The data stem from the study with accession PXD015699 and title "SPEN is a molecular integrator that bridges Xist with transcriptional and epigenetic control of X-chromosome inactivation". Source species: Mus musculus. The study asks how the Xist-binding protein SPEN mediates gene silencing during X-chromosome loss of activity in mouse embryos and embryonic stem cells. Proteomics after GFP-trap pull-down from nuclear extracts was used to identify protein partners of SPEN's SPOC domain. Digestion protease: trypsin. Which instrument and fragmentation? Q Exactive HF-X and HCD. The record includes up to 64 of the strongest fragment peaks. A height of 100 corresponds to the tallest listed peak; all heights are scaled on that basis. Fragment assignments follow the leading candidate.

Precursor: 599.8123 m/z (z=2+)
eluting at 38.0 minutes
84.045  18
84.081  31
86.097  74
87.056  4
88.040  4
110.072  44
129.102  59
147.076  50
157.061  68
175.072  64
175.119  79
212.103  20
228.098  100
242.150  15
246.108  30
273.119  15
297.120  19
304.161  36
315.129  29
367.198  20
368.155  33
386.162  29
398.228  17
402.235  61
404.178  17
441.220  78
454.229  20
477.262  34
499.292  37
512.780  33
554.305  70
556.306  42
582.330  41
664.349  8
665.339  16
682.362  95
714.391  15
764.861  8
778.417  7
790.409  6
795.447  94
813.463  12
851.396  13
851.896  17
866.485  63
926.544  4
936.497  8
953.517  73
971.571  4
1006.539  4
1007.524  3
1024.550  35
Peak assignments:
ion	m/z
y1	175.119
y2	304.161
y3	441.220
y4	554.305
y5	682.362
y6	795.447
y6++	398.228
y7	866.485
y8	953.517
y8++	477.262
y9	1024.550
y9++	512.780
b2	175.072
b3	246.108
b5	404.178
y5-H2O	664.349
y5-NH3	665.339
y6-NH3	778.417
y8-NH3	936.497
y9-H2O	1006.539
y9-NH3	1007.524
b2-H2O	157.061
b3-H2O	228.098
b4-H2O	315.129
a2	147.076
LQ internal	242.150
imm. E-H2O	84.045
imm. L/I	86.097
imm. H	110.072
Best candidate: SSASALQIHER (prob. 0.99)
Formula: C49H83N17O18; Backbone bonds with an ion: 9 of 10; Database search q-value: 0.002; Observed mass: 1197.610 Da; Specificity: one end was not made by the enzyme